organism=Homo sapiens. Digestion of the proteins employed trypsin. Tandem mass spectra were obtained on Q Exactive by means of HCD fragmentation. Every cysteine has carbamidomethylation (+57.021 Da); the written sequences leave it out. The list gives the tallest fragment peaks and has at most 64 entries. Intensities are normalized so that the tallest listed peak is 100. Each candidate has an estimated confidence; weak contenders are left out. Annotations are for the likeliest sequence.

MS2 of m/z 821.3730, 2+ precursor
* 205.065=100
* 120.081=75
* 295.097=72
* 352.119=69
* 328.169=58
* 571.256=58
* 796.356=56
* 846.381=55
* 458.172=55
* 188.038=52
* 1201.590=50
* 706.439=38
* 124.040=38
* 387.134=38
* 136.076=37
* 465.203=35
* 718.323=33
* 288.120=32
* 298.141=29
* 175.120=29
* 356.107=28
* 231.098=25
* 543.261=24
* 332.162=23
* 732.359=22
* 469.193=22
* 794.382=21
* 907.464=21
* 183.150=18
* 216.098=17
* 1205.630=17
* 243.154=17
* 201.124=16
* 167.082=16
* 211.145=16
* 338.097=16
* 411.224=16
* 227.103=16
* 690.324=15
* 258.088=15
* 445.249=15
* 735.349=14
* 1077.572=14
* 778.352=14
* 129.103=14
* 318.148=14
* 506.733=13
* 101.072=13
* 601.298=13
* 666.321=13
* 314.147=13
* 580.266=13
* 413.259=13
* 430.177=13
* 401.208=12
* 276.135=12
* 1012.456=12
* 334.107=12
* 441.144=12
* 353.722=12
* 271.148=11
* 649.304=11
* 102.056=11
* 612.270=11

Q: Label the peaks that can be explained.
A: 101.072 = immonium Q, 102.056 = immonium E, 120.081 = immonium F, 231.098 = y_2-CH4SO, 258.088 = b_2, 288.120 = y_3-CH4SO, 295.097 = y_2, 298.141 = internal PEA, 318.148 = internal LGM[+15.9949], 332.162 = internal PSF, 334.107 = y_3-H2O, 352.119 = y_3, 387.134 = b_3, 411.224 = internal PEAL, 430.177 = a_4, 445.249 = internal PSFL, 458.172 = b_4, 465.203 = y_4, 543.261 = a_5, 571.256 = b_5, 612.270 = y_5, 649.304 = internal PSFLGM[+15.9949], 718.323 = b_6, 732.359 = y_7-CH4SO, 778.352 = y_7-H2O, 796.356 = y_7, 846.381 = b_7, 1012.456 = b_9-H2O

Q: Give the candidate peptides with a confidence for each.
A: CPEALFQPSFLGM[+15.9949]E (99%)